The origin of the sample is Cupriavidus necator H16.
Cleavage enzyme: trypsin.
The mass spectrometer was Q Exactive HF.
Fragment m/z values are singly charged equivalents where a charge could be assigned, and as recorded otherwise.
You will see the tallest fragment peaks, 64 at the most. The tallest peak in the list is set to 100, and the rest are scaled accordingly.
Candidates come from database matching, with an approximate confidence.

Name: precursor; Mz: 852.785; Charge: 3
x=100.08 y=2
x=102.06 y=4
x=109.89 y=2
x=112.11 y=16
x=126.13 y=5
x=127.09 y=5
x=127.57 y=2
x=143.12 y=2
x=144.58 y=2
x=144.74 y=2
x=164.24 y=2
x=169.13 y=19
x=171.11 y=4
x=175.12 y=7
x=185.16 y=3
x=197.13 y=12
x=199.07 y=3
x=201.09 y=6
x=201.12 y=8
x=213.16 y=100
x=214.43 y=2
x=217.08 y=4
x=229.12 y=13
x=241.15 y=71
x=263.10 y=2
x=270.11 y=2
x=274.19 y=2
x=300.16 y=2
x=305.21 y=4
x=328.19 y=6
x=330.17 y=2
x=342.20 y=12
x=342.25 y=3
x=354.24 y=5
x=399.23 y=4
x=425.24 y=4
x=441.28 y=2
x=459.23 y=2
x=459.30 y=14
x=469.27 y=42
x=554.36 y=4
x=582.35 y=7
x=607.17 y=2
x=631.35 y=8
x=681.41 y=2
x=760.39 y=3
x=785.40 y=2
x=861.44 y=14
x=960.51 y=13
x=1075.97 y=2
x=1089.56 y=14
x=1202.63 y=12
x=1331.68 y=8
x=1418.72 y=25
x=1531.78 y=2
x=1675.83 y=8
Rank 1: (+26)-TLIDLVAESGISELEVTEGDGKVR (confidence 0.90)
Mods: an acetaldehyde adduct on the N-terminus
Calculated mass: 2555.3330 Da
Backbone bonds with an ion: 18 of 23
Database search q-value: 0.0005
Stretches of unproven order: T1-L2, A7-E8, S9-G10, G19-D20, G21-K22
Peak annotations:
100.08	a1+
102.06	immonium E
143.12	internal VA-CO
171.11	internal VA
175.12	y1+
201.09	internal AE
201.12	internal IS
213.16	a2+
229.12	internal ID
241.15	b2+
274.19	y2+
300.16	internal VAE
328.19	internal DLV
330.17	internal ISE
342.20	internal LID
354.24	b3+
399.23	internal DLVA
459.30	y4+
469.27	b4+
554.36	a5+
582.35	b5+
631.35	y6+
681.41	b6+
760.39	y7+
861.44	y8+
960.51	y9+
1089.56	y10+
1202.63	y11+
1331.68	y12+
1418.72	y13+
1531.78	y14+
1675.83	y16+